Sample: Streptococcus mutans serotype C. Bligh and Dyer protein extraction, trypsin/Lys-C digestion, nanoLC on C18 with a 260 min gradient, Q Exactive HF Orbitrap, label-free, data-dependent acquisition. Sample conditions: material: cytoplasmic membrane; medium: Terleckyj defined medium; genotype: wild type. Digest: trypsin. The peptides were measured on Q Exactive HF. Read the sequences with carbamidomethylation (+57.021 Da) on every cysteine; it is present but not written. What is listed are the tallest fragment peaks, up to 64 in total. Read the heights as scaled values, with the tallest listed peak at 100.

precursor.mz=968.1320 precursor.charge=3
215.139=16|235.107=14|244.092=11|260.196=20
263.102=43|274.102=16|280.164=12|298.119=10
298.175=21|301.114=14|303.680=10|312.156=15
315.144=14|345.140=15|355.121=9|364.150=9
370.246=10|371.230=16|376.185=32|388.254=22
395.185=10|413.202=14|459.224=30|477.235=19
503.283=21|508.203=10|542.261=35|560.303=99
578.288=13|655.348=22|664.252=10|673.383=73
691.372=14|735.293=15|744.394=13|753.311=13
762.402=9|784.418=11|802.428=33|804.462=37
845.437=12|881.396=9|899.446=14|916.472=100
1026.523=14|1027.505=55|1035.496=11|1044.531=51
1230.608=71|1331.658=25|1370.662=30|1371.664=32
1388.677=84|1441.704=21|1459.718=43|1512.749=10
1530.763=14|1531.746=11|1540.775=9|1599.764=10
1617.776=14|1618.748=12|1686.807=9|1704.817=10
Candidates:
* FDLTTIATGDYSSAAGTWQNELGDQLK (almost certain, 99%)
Chemical formula: C127H192N32O46; Calculated monoisotopic mass: 2901.3668 Da; Mass error: +2.5 ppm; Share of listed intensity explained: 80%; Cleavages seen: 21 of 26; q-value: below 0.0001; Observed mass: 2901.374 Da; Order not shown by the fragments: F1-D2, T5-I6, T8-D10, L26-K27
Fragment assignments: 215.139 = internal-LT; 235.107 = a2; 244.092 = internal-NE; 260.196 = y2; 263.102 = b2; 274.102 = internal-TGD; 301.114 = internal-GDQ; 315.144 = internal-WQ; 345.140 = internal-ATGD; 370.246 = y3-H2O; 371.230 = y3-NH3; 376.185 = b3; 388.254 = y3; 459.224 = b4-H2O; 477.235 = b4; 503.283 = y4; 560.303 = y5; 673.383 = y6; 691.372 = b6; 744.394 = b7-H2O; 762.402 = b7; 784.418 = y7-H2O; 802.428 = y7; 845.437 = b8-H2O; 899.446 = y8-NH3; 916.472 = y8; 1026.523 = y9-H2O; 1027.505 = y9-NH3; 1035.496 = b10; 1044.531 = y9; 1230.608 = y10; 1331.658 = y11; 1370.662 = y12-H2O; 1371.664 = y12-NH3; 1388.677 = y12; 1441.704 = y13-H2O; 1459.718 = y13; 1512.749 = y14-H2O; 1530.763 = y14; 1599.764 = y15-H2O; 1617.776 = y15; 1686.807 = y16-H2O; 1704.817 = y16